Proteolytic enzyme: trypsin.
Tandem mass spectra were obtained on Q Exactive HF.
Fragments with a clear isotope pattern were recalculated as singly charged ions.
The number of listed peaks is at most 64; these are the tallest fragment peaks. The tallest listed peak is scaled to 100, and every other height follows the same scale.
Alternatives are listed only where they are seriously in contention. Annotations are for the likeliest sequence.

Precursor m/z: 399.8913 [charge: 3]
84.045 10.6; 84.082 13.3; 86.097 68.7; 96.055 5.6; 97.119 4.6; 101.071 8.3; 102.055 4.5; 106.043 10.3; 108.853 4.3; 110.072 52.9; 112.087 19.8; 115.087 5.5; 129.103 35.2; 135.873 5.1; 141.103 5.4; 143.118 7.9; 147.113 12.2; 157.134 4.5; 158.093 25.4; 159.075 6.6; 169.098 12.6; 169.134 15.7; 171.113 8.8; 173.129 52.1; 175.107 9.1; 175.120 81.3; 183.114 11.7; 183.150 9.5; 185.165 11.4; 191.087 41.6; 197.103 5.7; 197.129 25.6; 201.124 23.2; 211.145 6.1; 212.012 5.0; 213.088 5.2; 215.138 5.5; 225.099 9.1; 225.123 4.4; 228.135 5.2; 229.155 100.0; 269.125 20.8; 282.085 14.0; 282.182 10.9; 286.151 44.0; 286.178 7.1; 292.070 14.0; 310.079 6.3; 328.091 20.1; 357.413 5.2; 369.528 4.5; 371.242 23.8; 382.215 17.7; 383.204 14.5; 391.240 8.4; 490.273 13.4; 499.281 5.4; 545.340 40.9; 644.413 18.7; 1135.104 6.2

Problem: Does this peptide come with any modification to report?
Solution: No.

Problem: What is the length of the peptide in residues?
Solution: The peptide is 11 residues long.

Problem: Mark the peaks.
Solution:
175.120,y1 +R
545.340,y5
644.413,y6 +V
391.240,y7^2 +H
499.281,y9^2 +ES
201.124,b2 +TV
158.093,y1-NH3
490.273,y9-H2O^2
183.114,b2-H2O
173.129,a2
84.045,E-H2O immonium
86.097,L/I immonium
102.055,E immonium
110.072,H immonium
112.087,R-NH3 immonium

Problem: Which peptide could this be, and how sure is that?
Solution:
1. TVESHVSAVLR, probability 0.99

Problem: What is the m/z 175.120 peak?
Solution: The ion at m/z 175.120 is y1, corresponding to the last residue (R), charge 1+.

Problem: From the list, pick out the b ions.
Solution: b2.

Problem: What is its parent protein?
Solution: Oxygen regulatory protein NreC (nreC3, A0ABY3Z166), residues 241 to 251.